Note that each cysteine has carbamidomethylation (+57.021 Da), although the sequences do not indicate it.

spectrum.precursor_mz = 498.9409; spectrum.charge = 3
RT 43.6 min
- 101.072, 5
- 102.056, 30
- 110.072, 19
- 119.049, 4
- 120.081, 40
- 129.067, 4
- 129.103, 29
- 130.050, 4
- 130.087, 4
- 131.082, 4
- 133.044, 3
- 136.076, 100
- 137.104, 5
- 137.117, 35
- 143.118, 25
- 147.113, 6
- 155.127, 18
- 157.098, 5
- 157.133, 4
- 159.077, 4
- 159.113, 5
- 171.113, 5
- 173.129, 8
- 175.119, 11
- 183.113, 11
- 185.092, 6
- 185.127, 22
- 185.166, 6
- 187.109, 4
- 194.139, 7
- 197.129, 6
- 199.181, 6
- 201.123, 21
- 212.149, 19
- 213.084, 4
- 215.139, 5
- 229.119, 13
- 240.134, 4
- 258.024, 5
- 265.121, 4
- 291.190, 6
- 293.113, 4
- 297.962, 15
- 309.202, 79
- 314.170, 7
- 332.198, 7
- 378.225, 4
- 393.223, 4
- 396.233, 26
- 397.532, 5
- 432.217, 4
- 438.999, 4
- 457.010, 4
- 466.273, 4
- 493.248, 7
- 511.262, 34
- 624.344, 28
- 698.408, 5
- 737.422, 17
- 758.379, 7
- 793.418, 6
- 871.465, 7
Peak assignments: y1 +K(+8.01) (155.13), y2 +G (212.15), y3 +P (309.20), y4 +S (396.23), y5 +D (511.26), y6 +L (624.34), y7 +L (737.42), b4 (466.27), b6 +YE (758.38), b7 +L (871.47), y1-H2O (137.12), y2-H2O (194.14), y3-H2O (291.19), y4-H2O (378.23), y5-H2O (493.25), int. SP-CO (157.10), int. SP (185.09), int. EV-CO (201.12), int. EV (229.12), int. YE (293.11), imm(E) (102.06), imm(Y) (136.08)
Ranked matches:
1. TK(+8.01)EVYELLDSPGK(+8.01) (prob. 0.99)
Modified residues: a heavy SILAC label on K2 and a heavy SILAC label on K13 | Theoretical neutral mass: 1493.7948 Da | Precursor mass error: +4.0 ppm | Cleavages seen: 8 of 12 | Protein match: Bifunctional phosphoribosylaminoimidazole carboxylase/phosphoribosylaminoimidazole succinocarboxamide synthetase (PAICS, P22234) | Residues: 18-30 | Order taken from the database: T1-V4, Y5-E6

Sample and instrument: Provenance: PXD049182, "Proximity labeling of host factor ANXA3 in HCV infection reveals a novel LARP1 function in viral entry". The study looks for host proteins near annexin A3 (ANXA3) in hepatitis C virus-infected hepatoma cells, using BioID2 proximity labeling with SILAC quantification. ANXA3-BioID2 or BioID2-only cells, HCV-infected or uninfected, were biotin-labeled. Conditions of this sample: organism: Homo sapiens; hepatitis C virus; strain: Huh7.5; material: cell lysate streptavidin pull-down; extract: biotinylated proteins, streptavidin enrichment, in-gel trypsin digest. Proteolysis: trypsin. Recorded with HCD fragmentation (instrument: Q Exactive).